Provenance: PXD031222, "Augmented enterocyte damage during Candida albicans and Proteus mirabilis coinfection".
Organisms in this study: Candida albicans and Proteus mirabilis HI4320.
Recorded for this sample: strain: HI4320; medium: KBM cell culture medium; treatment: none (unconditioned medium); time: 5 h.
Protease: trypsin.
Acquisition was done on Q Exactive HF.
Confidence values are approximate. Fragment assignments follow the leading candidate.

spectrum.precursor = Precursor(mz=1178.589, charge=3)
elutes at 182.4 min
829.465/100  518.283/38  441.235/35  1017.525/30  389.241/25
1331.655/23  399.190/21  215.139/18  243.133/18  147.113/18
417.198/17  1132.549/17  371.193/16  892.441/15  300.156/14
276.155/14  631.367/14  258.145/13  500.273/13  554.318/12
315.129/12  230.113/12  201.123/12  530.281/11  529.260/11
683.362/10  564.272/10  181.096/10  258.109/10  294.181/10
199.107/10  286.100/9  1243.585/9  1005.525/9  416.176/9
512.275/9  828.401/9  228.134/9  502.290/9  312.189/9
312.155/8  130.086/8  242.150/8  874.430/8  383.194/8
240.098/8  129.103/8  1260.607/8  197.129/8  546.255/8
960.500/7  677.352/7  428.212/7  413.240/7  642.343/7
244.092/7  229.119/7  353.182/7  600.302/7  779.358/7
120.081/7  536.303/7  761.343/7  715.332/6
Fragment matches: 120.08 imm F | 129.10 y1-H2O | 130.09 y1-NH3 | 147.11 y1 | 181.10 int(PT-H2O) | 197.13 b2-H2O | 199.11 int(PT) | 201.12 int(SL) | 215.14 b2 | 229.12 int(DL) | 230.11 int(TQ) | 240.10 int(EQ-H2O) | 242.15 int(QL) | 243.13 int(LE) | 244.09 int(QD) | 258.11 int(EQ) | 258.15 y2-H2O | 276.16 y2 | 300.16 int(IAD) | 312.16 b3-H2O | 315.13 int(QAD) | 353.18 int(LEQ-H2O) | 371.19 int(LEQ) | 389.24 y3 | 399.19 b4-H2O | 413.24 int(IADL) | 416.18 int(TQAD) | 417.20 b4 | 428.21 int(QADL) | 441.24 int(PTIE) | 500.27 y4-H2O | 502.29 a5 | 512.28 b5-H2O | 518.28 y4 | 530.28 b5 | 554.32 int(PTIEL) | 631.37 y5 | 677.35 b6 | 683.36 int(PTIELE) | 829.47 y7 | 874.43 b9-H2O | 892.44 b9 | 960.50 y8 | 1005.53 b10 | 1017.53 y9 | 1132.55 y10 | 1243.59 y11-NH3 | 1260.61 y11 | 1331.66 y12
Suggested sequence: ITDSLFSGAIADLTQADLEQLAQDGMPTIELEK 0.99
Modified residues: none
Molecular formula: C153H249N37O56S
Calculated monoisotopic mass: 3532.7495 Da
Intensity explained: 86%
Bond coverage: 17 of 32
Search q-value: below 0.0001
Taxon: Proteus mirabilis
Measured neutral mass: 3532.745 Da
Residues the ladder does not order: I1-T2, D3-S4, S7-A9, A11-L21, P27-T28